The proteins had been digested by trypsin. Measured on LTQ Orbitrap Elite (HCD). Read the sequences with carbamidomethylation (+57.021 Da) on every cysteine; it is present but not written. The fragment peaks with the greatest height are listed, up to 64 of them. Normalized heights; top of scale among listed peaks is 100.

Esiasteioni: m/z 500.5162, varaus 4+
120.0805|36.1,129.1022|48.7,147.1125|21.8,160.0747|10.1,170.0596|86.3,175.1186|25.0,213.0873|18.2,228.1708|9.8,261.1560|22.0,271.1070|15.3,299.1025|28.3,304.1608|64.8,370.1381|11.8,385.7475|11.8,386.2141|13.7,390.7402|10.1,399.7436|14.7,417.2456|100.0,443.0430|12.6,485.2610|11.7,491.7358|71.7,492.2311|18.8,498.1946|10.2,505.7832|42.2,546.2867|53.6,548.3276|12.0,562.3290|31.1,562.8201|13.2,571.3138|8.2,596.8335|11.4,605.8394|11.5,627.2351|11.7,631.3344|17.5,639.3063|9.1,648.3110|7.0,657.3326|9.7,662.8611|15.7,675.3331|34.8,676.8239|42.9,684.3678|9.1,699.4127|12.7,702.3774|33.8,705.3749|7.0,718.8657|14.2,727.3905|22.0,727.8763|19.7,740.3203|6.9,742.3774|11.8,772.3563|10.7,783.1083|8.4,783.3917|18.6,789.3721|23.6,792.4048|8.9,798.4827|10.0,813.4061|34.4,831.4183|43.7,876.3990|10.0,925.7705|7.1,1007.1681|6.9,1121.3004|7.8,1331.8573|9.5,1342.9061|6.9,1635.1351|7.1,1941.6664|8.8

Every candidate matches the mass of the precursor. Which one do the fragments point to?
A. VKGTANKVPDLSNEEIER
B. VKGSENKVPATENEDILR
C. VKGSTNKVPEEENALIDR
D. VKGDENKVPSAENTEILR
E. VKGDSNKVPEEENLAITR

Pick A, VKGTANKVPDLSNEEIER. Looking at matched b and y ions, we get 18 for A, 4 for B, 3 for C, 2 for D and 2 for E.

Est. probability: 0.98
Matched peaks: y1 (175.1186), internal PD (213.0873), b2 (228.1708), y2 (304.1608), b8-H2O(2+) (390.7402), b8(2+) (399.7436), y3 (417.2456), b14(3+) (485.2610), b10(2+) (505.7832), y4 (546.2867), b11(2+) (562.3290), b6 (571.3138), b12-H2O(2+) (596.8335), b12(2+) (605.8394), b13(2+) (662.8611), y5 (675.3331), b7 (699.4127), b14-NH3(2+) (718.8657), b14(2+) (727.3905), y6-NH3 (772.3563), b15-NH3(2+) (783.3917), y6 (789.3721), b8 (798.4827), y7 (876.3990)